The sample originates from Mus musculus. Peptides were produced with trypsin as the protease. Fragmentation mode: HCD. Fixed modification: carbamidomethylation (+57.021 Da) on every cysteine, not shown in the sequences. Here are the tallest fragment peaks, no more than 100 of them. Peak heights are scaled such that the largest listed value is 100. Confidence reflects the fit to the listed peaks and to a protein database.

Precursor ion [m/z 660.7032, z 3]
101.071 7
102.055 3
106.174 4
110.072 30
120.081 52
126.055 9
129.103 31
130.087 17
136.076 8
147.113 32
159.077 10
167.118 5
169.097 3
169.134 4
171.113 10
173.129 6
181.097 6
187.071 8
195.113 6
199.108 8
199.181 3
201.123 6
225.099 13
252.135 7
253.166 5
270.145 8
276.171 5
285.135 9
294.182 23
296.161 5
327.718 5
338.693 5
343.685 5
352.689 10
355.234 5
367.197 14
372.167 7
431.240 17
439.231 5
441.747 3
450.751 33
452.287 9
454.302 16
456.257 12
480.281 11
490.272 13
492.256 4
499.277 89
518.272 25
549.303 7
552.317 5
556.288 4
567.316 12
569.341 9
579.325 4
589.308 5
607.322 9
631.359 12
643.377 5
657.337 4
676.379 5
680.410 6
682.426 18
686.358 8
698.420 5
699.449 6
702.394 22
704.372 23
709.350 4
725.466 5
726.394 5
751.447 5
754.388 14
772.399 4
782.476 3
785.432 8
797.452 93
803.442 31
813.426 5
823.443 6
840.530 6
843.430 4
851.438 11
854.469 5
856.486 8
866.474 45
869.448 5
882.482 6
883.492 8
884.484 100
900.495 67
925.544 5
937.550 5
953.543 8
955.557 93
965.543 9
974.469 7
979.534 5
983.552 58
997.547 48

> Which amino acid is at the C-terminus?
Lysine, written K.

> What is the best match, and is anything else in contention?
DAIRLLDSVPPTAISHFK
Probability: 0.99

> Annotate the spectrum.
147.113 is y1 | 294.182 is y2 | 431.240 is y3 | 518.272 is y4 | 631.359 is y5 | 702.394 is y6 | 803.442 is y7 | 900.495 is y8 | 450.751 is y8^2 | 997.547 is y9 | 499.277 is y9^2 | 187.071 is b2 | 456.257 is b4 | 569.341 is b5 | 682.426 is b6 | 797.452 is b7 | 884.484 is b8 | 983.552 is b9 | 129.103 is y1-H2O | 130.087 is y1-NH3 | 785.432 is y7-H2O | 882.482 is y8-H2O | 441.747 is y8-H2O^2 | 979.534 is y9-H2O | 490.272 is y9-H2O^2 | 439.231 is b4-NH3 | 552.317 is b5-NH3 | 276.171 is b5-H2O^2 | 866.474 is b8-H2O | 965.543 is b9-H2O | 159.077 is a2 | 856.486 is a8 | 955.557 is a9 | 167.118 is int PP-CO | 171.113 is int PT-CO | 173.129 is int IS-CO | 181.097 is int PT-H2O | 195.113 is int PP | 199.108 is int PT | 201.123 is int IS | 225.099 is int SH | 252.135 is int PTA-H2O | 270.145 is int PTA | 285.135 is int HF | 296.161 is int PPT | 367.197 is int PPTA | 372.167 is int SHF | 480.281 is int PPTAI | 567.316 is int PPTAIS | 607.322 is int PTAISH | 110.072 is immonium H | 120.081 is immonium F

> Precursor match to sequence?
The theoretical m/z is 660.7019, which gives an error of +1.9 ppm.